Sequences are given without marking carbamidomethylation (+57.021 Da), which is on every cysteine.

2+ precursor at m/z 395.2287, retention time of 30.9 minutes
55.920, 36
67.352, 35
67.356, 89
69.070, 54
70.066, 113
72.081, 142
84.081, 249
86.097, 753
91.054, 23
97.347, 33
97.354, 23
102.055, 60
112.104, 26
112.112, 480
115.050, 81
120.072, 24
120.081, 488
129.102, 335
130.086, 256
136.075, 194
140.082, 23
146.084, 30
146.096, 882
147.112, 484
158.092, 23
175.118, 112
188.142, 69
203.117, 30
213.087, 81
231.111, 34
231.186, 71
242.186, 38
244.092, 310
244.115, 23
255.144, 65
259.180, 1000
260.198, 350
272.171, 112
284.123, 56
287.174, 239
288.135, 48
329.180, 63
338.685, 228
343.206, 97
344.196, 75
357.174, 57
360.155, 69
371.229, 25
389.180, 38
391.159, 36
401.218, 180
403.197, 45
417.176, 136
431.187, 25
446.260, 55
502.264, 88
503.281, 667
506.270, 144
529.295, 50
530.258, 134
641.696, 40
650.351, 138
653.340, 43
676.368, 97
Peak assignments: y1 at 147.112 | y2 at 260.198 | y4 at 446.260 | y5 at 503.281 | y6 at 650.351 | b2 at 287.174 | b3 at 344.196 | b4 at 401.218 | b5 at 530.258 | y1-H2O at 129.102 | y1-NH3 at 130.086 | y2-H2O at 242.186 | y3-H2O at 371.229 | a1 at 112.112 | a2 at 259.180 | a5 at 502.264 | GG internal at 115.050 | GGE internal at 244.092 | GGEI internal at 357.174 | FGGE internal at 391.159 | imm(K-NH3) at 84.081 | imm(L/I) at 86.097 | imm(E) at 102.055 | imm(F) at 120.081
Peptide call: [Delta:H(2)C(2)]-IFGGEIK [90%]
Monoisotopic mass: 788.4432 Da
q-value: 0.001
Organism: Canis lupus
Residues whose order the peaks leave open: none

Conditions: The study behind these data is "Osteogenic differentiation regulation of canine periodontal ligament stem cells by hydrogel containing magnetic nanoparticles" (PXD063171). Organism of origin: Canis lupus lupus. Sample conditions: material: periodontal ligament stem cells. Protein digestion was performed with trypsin. The measurements were made on Q Exactive.